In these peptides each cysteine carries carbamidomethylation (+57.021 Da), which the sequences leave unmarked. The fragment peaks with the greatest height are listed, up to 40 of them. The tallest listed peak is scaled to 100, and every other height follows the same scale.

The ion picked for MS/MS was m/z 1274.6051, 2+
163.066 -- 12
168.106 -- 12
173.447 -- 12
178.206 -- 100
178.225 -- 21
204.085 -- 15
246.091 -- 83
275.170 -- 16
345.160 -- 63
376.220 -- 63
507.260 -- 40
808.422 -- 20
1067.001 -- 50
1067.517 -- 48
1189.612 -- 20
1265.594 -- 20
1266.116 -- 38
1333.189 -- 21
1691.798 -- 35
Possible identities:
1) MNVAPACLPERDWAESTLMTQK - fairly confident, 90%
PTMs: only the fixed ones | Mass error: +1.4 ppm | Bonds covered: 8 of 21 | Order not shown by the fragments: M1-N2, P5-L8, P9-E15, S16-L18, Q21-K22
Peak identities:
163.066 -- 12 [?]
168.106 -- 12 [?]
173.447 -- 12 [?]
178.206 -- 100 [?]
178.225 -- 21 [?]
204.085 -- 15 [?]
246.091 -- 83 [b2]
275.170 -- 16 [y2]
345.160 -- 63 [b3]
376.220 -- 63 [y3]
507.260 -- 40 [y4]
808.422 -- 20 [y7]
1067.001 -- 50 [y18^2]
1067.517 -- 48 [?]
1189.612 -- 20 [?]
1265.594 -- 20 [precursor-18^2]
1266.116 -- 38 [?]
1333.189 -- 21 [?]
1691.798 -- 35 [y14]

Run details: Sample species: Macaca mulatta. The proteins were cleaved with trypsin. Fragmentation: HCD; instrument: Orbitrap Fusion Lumos.